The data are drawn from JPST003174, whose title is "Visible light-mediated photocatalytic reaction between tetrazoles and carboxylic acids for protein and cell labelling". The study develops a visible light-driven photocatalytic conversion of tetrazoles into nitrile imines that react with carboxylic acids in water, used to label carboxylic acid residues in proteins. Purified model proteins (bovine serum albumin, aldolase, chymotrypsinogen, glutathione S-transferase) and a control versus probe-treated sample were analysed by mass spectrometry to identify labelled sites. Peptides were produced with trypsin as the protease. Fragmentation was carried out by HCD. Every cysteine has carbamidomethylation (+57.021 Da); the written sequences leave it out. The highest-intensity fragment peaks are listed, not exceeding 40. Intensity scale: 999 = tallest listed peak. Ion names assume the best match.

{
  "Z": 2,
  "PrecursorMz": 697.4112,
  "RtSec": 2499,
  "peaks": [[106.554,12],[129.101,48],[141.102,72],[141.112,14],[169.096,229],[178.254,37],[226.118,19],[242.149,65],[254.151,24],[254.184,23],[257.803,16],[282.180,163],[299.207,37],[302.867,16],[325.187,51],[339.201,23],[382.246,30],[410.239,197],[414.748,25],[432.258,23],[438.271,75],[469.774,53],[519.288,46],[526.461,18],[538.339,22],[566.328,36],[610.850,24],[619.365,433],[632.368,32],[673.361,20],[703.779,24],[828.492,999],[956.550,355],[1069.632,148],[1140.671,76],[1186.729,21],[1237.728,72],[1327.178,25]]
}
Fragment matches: y(4) = 432.258; y(5) +S = 519.288; y(6) +L = 632.368; y(8) +PV = 828.492; y(8)++ = 414.748; y(9) +Q = 956.550; y(10) +I = 1069.632; y(11) +A = 1140.671; y(12) +P = 1237.728; y(12)++ = 619.365; b(3) +GVP = 254.151; b(4) +A = 325.187; b(5) +I = 438.271; b(6) +Q = 566.328; y(9)-H2O++ = 469.774; y(12)-NH3++ = 610.850; a(2) = 129.101; int(PA-CO) = 141.102; int(PA) = 169.096; int(QP) = 226.118; int(IQ) = 242.149; int(PAI) = 282.180; int(IQP) = 339.201; int(PAIQ) = 410.239
Putative IDs:
1. GVPAIQPVLSGLSR	0.99
Theoretical neutral mass: 1392.8089 Da; Intensity explained: 91%; Bond coverage: 8 of 13; Observed mass: 1392.808 Da; Specificity: one end was not made by the enzyme; Order not fixed by the main ion series: G1-V2, P7-V8, G11-R14